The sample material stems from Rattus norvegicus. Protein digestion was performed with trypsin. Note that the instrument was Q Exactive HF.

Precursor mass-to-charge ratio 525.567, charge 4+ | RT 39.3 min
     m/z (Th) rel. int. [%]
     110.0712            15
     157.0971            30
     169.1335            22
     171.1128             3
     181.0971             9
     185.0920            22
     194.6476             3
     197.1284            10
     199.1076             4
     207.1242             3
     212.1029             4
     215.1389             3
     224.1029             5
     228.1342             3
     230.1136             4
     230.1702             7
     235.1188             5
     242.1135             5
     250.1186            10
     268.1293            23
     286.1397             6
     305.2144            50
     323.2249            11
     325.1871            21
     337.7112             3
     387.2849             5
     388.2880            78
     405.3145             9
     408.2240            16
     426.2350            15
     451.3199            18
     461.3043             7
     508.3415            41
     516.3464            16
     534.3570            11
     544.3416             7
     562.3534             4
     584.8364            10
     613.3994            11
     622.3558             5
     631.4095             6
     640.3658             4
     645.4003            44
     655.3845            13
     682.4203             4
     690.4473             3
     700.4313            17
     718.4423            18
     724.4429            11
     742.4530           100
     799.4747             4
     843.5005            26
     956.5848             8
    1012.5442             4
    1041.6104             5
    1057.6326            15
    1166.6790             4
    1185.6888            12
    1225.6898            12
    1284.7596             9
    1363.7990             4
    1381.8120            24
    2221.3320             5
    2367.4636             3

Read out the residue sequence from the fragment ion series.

The precursor ion at m/z 525.567 carries charge 4+, so its neutral mass is 2098.239 Da.

y ladder (C-terminus first), start = water + proton (19.018):
y1 451.3199: +432.3021 = K(+304.21)
y2 508.3415: +57.0216 = G
y3 645.4003: +137.0588 = H
y4 742.4530: +97.0527 = P
y5 843.5005: +101.0475 = T
y6 956.5848: +113.0843 = L/I
y7 1057.6326: +101.0478 = T
y8 1185.6888: +128.0562 = Q
y9 1284.7596: +99.0708 = V
y10 1381.8120: +97.0524 = P
Final y -> MH+: 717.43 = unidentified residues

The b ions, taken from the N-terminus, build up from a proton (1.007):
b2 185.0920: +184.0847 = a gap consistent with P + S
b3 286.1397: +101.0477 = T
b4 718.4423: +432.3026 = K(+304.21)

Together the steps give <184.0847>TK(tmtpro)PVQTLTPHGK(tmtpro), with each open stretch written as its mass. Leu and Ile weigh the same, so both are written L.

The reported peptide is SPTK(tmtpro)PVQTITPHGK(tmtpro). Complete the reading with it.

- SP: calculated 184.085, observed 184.0847
Its calculated mass is 2098.240 Da, and the precursor gives 2098.239.

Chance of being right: 99%
Peak annotations: {"451.3199": "y1", "508.3415": "y2", "645.4003": "y3", "742.4530": "y4", "843.5005": "y5", "956.5848": "y6", "1057.6326": "y7", "1185.6888": "y8", "1284.7596": "y9", "1381.8120": "y10", "185.0920": "b2", "286.1397": "b3", "718.4423": "b4", "724.4429": "y4-H2O", "584.8364": "y8-NH3^2+", "1363.7990": "y10-H2O", "268.1293": "b3-H2O", "700.4313": "b4-H2O", "157.0971": "a2", "690.4473": "a4", "169.1335": "PV-CO internal", "171.1128": "PT-CO internal", "181.0971": "PT-H2O internal", "197.1284": "PV internal", "199.1076": "PT internal", "207.1242": "PH-CO internal", "212.1029": "QT-H2O internal", "215.1389": "TI internal", "228.1342": "VQ internal", "230.1136": "QT internal", "235.1188": "PH internal", "325.1871": "PVQ internal", "426.2350": "PVQT internal", "516.3464": "TK(tmtpro)-H2O internal", "534.3570": "TK(tmtpro) internal", "613.3994": "PTK(tmtpro)-H2O internal", "631.4095": "PTK(tmtpro) internal", "640.3658": "PVQTIT internal", "110.0712": "imm(H)", "305.2144": "cleaved tag"}